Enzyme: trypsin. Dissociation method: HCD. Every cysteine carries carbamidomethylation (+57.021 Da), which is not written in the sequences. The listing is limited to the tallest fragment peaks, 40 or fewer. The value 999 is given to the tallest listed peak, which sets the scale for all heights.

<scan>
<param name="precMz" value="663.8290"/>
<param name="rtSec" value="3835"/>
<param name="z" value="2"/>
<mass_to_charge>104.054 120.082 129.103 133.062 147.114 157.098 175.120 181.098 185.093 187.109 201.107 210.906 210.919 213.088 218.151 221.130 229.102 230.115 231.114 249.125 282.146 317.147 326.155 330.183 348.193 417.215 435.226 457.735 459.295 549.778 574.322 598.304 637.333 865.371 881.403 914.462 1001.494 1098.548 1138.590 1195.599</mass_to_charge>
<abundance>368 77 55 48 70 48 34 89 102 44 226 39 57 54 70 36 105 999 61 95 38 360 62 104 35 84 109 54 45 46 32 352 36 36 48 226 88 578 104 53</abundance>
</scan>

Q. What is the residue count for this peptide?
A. 12 amino acid residues.

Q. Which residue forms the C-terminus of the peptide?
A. The residue is lysine (K).

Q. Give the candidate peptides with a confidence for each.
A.
#1 MPPSPNEDQIAK (90%)

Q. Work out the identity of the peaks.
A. 104.054 is M immonium | 129.103 is y1-H2O | 147.114 is y1 | 157.098 is PS-CO internal | 185.093 is PS internal | 201.107 is a2 | 218.151 is y2 | 229.102 is b2 | 282.146 is PPS internal | 326.155 is b3 | 457.735 is y8++ | 459.295 is y4 | 549.778 is y10++ | 574.322 is y5 | 598.304 is y11++ | 914.462 is y8 | 1001.494 is y9 | 1098.548 is y10 | 1195.599 is y11

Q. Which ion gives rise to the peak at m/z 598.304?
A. The signal at m/z 598.304 is annotated y11++: the last 11 residues (PPSPNEDQIAK), charge 2+.

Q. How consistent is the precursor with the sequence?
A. The theoretical m/z is 663.8216, which gives an error of +11.2 ppm.